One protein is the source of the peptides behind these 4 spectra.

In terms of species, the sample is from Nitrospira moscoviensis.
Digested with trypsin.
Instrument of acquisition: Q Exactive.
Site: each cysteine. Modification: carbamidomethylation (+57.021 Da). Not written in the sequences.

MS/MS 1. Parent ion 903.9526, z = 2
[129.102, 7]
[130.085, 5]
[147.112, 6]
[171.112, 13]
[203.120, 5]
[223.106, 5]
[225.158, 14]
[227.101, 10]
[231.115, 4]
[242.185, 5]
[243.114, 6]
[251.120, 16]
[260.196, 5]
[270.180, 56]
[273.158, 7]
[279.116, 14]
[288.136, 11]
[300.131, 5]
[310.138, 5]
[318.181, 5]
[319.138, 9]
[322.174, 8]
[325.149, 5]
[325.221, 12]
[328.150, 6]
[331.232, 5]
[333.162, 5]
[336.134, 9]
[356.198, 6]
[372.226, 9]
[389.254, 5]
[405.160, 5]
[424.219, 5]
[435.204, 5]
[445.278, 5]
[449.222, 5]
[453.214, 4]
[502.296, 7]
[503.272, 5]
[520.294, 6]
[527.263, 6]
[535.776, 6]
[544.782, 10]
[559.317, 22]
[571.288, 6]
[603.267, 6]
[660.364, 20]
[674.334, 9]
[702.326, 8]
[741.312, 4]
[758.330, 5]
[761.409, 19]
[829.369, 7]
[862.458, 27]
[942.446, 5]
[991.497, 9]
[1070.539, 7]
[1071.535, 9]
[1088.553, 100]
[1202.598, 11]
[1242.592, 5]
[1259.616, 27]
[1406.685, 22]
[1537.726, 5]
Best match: LGVMFGNPETTTGGNALK
P(correct): 99%
Alternatives: none
Peak assignments:
147.112: y1
260.196: y2
331.232: y3
445.278: y4
502.296: y5
559.317: y6
660.364: y7
761.409: y8
862.458: y9
991.497: y10
1088.553: y11
544.782: y11++
1202.598: y12
1259.616: y13
1406.685: y14
1537.726: y15
171.112: b2
270.180: b3
129.102: y1-H2O
130.085: y1-NH3
1070.539: y11-H2O
1071.535: y11-NH3
535.776: y11-H2O++
1242.592: y13-NH3
702.326: b7-NH3
242.185: a3
203.120: int VM-CO
227.101: int PE
231.115: int VM
251.120: int MF-CO
279.116: int MF
288.136: int GVM
300.131: int GGNA
310.138: int PET-H2O
319.138: int FGN
328.150: int PET
336.134: int MFG
435.204: int GVMF

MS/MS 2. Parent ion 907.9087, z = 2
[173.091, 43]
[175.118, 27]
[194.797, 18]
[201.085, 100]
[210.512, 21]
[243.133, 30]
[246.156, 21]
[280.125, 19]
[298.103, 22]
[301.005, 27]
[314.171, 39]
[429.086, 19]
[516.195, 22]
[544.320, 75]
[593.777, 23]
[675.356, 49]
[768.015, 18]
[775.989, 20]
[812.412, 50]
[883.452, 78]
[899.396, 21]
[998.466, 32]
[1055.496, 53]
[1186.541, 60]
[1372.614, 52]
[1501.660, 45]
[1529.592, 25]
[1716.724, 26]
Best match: AEIEGEMGDAHMGLQAR
P(correct): 99%
Alternatives: none
Peak assignments:
175.118: y1
246.156: y2
544.320: y5
675.356: y6
812.412: y7
883.452: y8
998.466: y9
1055.496: y10
1186.541: y11
593.777: y11++
1372.614: y13
1501.660: y14
201.085: b2
314.171: b3
173.091: a2
899.396: p-NH3++
243.133: int EI

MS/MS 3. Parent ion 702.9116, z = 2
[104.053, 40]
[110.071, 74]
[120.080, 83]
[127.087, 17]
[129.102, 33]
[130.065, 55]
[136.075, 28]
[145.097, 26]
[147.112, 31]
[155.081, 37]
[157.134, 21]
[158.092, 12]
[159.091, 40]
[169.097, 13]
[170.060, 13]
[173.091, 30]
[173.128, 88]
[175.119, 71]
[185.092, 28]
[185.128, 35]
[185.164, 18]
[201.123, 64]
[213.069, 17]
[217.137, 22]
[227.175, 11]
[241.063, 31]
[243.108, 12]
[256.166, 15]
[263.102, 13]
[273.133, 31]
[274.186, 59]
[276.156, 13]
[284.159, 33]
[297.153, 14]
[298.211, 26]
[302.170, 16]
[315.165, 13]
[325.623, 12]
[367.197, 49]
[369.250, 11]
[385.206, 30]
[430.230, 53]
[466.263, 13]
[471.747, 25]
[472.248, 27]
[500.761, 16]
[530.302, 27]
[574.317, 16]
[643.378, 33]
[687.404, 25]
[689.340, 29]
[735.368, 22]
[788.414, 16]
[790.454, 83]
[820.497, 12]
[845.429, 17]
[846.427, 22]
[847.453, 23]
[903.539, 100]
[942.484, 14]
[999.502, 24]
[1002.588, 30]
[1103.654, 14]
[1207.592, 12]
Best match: SLTTVIFINQIR
P(correct): 99%
Alternatives: none
Peak assignments:
175.119: y1
530.302: y4
790.454: y6
903.539: y7
1103.654: y9
201.123: b2
302.170: b3
158.092: y1-NH3
284.159: b3-H2O
385.206: b4-H2O
173.128: a2
120.080: immonium F

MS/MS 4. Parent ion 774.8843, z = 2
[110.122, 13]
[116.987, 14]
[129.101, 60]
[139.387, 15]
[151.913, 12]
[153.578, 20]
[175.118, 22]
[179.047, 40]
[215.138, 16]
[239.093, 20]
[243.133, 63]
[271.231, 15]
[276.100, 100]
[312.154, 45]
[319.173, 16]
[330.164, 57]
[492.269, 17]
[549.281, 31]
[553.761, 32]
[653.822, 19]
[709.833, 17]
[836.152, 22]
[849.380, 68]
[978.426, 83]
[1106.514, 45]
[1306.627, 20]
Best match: IESIKEGQDVMGSR
P(correct): 99%
Alternatives: none
Peak assignments:
175.118: y1
319.173: y3
549.281: y5
849.380: y8
978.426: y9
1106.514: y10
553.761: y10++
1306.627: y12
653.822: y12++
243.133: b2
330.164: b3
709.833: y13-NH3++
312.154: b3-H2O
215.138: a2
276.100: int MGS

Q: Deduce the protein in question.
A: Protein RecA (recA, A0A0K2GE94).

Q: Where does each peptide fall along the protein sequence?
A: AEIEGEMGDAHMGLQAR (155-171), SLTTVIFINQIR (187-198), LGVMFGNPETTTGGNALK (201-218), IESIKEGQDVMGSR (230-243).

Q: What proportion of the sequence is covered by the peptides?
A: Of 357 residues, they cover 61 (17%).